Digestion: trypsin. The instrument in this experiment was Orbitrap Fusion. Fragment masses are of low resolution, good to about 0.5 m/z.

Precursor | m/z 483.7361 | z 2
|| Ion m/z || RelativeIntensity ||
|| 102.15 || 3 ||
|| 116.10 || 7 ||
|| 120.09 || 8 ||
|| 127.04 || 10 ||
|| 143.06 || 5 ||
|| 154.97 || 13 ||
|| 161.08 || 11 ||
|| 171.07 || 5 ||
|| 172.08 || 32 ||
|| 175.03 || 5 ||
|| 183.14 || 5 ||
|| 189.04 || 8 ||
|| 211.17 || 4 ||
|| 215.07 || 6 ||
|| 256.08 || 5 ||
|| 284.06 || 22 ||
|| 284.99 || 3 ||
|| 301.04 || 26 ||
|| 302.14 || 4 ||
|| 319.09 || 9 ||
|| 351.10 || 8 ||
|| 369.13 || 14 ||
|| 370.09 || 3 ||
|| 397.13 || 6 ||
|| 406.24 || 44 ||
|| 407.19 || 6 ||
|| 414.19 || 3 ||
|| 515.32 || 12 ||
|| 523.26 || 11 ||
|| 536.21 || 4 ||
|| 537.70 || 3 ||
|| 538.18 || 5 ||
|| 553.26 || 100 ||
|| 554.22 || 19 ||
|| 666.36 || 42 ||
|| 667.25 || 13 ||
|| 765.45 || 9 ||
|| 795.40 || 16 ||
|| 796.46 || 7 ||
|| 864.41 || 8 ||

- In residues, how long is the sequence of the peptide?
  It has 9 residues.

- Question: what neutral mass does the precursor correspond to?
  The neutral mass is 965.458 Da, from (m/z − 1.00728) × 2.

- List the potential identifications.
  GNELFSSGR
Est. probability: 99%

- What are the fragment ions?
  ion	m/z
imm. F	120.09
b2-17	154.97
b2	172.08
y1	175.03
y2-17	215.07
b3-17	284.06
b3	301.04
y3	319.09
b4-17	397.13
y4	406.24
y4 isotope	407.19
b4	414.19
y5-17	536.21
y5	553.26
y5 isotope	554.22
y6	666.36
y6 isotope	667.25
y7	795.40
y7 isotope	796.46

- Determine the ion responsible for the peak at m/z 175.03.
  m/z 175.03, ion y1, the last residue (R), charge 1+.